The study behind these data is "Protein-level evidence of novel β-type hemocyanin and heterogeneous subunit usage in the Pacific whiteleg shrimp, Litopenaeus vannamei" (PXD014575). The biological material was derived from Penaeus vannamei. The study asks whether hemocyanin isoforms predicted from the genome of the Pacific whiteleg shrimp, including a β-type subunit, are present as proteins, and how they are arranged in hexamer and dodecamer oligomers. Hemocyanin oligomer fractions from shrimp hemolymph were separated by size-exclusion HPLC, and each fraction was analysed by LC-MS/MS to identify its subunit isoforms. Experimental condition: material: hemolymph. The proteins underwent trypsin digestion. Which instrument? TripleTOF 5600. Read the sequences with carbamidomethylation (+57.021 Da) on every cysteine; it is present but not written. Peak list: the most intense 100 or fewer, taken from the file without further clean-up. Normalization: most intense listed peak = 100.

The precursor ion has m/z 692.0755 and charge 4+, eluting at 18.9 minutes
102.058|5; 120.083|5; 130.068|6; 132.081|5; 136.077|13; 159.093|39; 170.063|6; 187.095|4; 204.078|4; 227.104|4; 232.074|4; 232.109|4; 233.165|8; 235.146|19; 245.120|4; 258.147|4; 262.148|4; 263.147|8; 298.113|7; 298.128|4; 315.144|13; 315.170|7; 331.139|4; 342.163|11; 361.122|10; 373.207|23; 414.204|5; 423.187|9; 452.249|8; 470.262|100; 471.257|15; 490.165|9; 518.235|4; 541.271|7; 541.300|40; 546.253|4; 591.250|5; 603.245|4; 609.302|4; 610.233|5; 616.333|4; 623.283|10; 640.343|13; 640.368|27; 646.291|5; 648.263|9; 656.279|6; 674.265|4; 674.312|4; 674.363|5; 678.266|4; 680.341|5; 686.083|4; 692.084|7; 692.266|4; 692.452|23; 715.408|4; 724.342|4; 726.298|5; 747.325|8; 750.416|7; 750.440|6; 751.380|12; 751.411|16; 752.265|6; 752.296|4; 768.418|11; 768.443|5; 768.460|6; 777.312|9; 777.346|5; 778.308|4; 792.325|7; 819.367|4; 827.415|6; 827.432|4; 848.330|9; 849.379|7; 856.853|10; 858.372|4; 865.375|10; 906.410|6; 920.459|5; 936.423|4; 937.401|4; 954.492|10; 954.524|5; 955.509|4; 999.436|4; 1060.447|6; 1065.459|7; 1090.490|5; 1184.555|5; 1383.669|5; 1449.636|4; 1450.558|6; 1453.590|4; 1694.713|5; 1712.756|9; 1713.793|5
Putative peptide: YVCAEELAEGKDSMEVWQVAPPEK
Probability: 99%
Chemical formula: C121H185N29O41S2
Calculated monoisotopic mass: 2764.2724 Da
Protein: Alpha 2 macroglobulin (C7M84_018195, A0A423SI55)
Location: 221-244
Protein's organism: Penaeus vannamei
Peak identities: y2-NH3++ = 130.068, Y immonium = 136.077, W immonium = 159.093, int PE = 227.104, int CA = 232.074, a2 = 235.146, y2-H2O = 258.147, y5-H2O++ = 262.148, int WQ = 315.144, int EGK = 315.170, y3 = 373.207, y4-H2O = 452.249, y4 = 470.262, int CAEE = 490.165, y5 = 541.300, y6 = 640.368, b12-H2O++ = 674.312, y7-H2O = 750.416, y7-NH3 = 751.411, b6 = 752.296, y7 = 768.418, b14++ = 792.325, b15++ = 856.853, b7 = 865.375, b16++ = 906.410, b8 = 936.423, y8 = 954.492, b17++ = 999.436, b9 = 1065.459, y12-NH3 = 1383.669, b15-H2O = 1694.713